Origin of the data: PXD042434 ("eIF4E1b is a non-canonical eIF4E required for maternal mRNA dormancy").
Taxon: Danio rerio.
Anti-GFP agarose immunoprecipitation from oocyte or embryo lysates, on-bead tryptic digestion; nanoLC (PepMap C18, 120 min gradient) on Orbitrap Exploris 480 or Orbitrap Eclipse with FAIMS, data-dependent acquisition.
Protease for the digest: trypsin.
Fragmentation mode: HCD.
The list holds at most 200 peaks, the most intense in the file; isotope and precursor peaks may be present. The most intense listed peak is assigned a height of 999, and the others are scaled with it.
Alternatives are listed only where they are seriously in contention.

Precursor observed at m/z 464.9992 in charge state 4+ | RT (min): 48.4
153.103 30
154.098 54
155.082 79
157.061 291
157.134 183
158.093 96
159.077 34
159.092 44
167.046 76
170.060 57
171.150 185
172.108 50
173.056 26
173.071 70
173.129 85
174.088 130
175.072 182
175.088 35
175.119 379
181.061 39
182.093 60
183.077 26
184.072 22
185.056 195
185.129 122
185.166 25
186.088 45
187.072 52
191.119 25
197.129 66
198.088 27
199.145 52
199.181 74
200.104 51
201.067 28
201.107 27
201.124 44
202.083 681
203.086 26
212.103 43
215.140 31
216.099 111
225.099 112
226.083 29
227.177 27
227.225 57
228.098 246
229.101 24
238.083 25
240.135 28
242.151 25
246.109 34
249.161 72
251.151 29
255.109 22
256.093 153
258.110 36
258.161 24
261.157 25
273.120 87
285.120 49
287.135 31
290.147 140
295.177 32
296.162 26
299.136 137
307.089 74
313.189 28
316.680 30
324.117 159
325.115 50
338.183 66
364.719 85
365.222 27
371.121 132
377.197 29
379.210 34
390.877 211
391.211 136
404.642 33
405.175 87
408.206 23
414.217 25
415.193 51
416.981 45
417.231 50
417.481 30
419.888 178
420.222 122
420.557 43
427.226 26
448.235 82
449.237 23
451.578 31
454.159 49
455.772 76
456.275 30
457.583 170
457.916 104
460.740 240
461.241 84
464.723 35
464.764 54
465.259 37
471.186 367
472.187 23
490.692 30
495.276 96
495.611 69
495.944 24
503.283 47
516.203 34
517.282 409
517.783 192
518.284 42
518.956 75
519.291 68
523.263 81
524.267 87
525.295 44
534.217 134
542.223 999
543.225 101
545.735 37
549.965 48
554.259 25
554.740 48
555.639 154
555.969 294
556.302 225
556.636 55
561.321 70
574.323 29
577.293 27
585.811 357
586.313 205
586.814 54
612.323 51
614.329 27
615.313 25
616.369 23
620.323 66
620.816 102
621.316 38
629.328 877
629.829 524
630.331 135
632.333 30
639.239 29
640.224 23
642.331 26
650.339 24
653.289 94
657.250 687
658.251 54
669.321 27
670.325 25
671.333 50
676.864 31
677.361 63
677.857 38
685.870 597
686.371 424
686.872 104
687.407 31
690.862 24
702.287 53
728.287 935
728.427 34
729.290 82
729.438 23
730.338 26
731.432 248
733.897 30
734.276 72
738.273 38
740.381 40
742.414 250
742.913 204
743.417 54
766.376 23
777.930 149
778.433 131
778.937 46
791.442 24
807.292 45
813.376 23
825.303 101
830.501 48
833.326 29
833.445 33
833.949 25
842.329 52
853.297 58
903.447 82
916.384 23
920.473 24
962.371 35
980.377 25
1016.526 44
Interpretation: SSQALLSHLYQSPNRR
Confidence in the match: 0.99
PTMs: none
Chemical formula: C79H129N27O25
Calculated mass: 1855.9653 Da
Mass error: +1.3 ppm
Explained intensity: 42%
Cleavages seen: 10 of 15
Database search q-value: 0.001
Protein's organism: Danio rerio
Residues whose order the peaks leave open: Q11-R15
Peak assignments:
b2-H2O 157.061
y1-NH3 158.093
b2 175.072
y1 175.119
b3-H2O 285.120
SQA internal 287.135
SPN internal 299.136
QAL internal 313.189
LSH internal 338.183
y6 2+ 379.210
y9 3+ 390.877
y9 3+ isotope 391.211
HLY internal 414.217
y10 3+ 419.888
y10 3+ isotope 420.222
y10 3+ 2nd isotope 420.557
y11 3+ 457.583
y11 3+ isotope 457.916
y7 2+ 460.740
y7 2+ isotope 461.241
y12 3+ 495.276
y12 3+ isotope 495.611
y12 3+ 2nd isotope 495.944
y8 2+ 517.282
y8 2+ isotope 517.783
y8 2+ 2nd isotope 518.284
y13 3+ 518.956
y13 3+ isotope 519.291
y4-NH3 525.295
y9-NH3 2+ 577.293
y9 2+ 585.811
y9 2+ isotope 586.313
y9 2+ 2nd isotope 586.814
y5-NH3 612.323
y10-H2O 2+ 620.323
y10-NH3 2+ 620.816
y10-NH3 2+ isotope 621.316
y10 2+ 629.328
y10 2+ isotope 629.829
y10 2+ 2nd isotope 630.331
y11-H2O 2+ 676.864
y11-NH3 2+ 677.361
y11-NH3 2+ isotope 677.857
y11 2+ 685.870
y11 2+ isotope 686.371
y11 2+ 2nd isotope 686.872
y12-NH3 2+ 733.897
y6-NH3 740.381
y12 2+ 742.414
y12 2+ isotope 742.913
y12 2+ 2nd isotope 743.417
y13 2+ 777.930
y13 2+ isotope 778.433
y13 2+ 2nd isotope 778.937
y14-NH3 2+ 833.445
y14-NH3 2+ isotope 833.949
y7-NH3 903.447
y7 920.473
y8-NH3 1016.526